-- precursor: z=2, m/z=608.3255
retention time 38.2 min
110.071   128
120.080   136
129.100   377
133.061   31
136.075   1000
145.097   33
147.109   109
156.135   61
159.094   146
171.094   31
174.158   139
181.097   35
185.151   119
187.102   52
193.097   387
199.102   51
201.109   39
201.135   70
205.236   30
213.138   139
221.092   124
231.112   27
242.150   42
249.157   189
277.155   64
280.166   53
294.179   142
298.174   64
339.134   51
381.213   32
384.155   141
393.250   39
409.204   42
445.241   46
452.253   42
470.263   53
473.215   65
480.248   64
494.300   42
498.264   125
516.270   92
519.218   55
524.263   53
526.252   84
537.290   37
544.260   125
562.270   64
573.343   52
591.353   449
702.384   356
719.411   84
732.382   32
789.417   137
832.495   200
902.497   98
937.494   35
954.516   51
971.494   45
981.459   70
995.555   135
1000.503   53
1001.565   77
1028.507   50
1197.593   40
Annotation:
* 294.179 = y(2)
* 393.250 = y(3)
* 494.300 = y(4)
* 591.353 = y(5)
* 719.411 = y(6)
* 832.495 = y(7)
* 995.555 = y(8)
* 221.092 = b(2)
* 384.155 = b(3)
* 277.155 = y(2)-NH3
* 573.343 = y(5)-H2O
* 702.384 = y(6)-NH3
* 193.097 = a(2)
* 242.150 = int(IQ)
* 280.166 = int(PTV-H2O)
* 298.174 = int(PTV)
* 120.080 = imm F
* 136.075 = imm Y
Assignment: GYYIQPTVFK - secure
Monoisotopic mass: 1214.6336 Da; Precursor error: +2.4 ppm; Explained intensity: 50%; Cleavages seen: 7 of 9; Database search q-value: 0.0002; Residues whose order the peaks leave open: G1-Y2, F9-K10

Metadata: The proteins were cleaved with trypsin.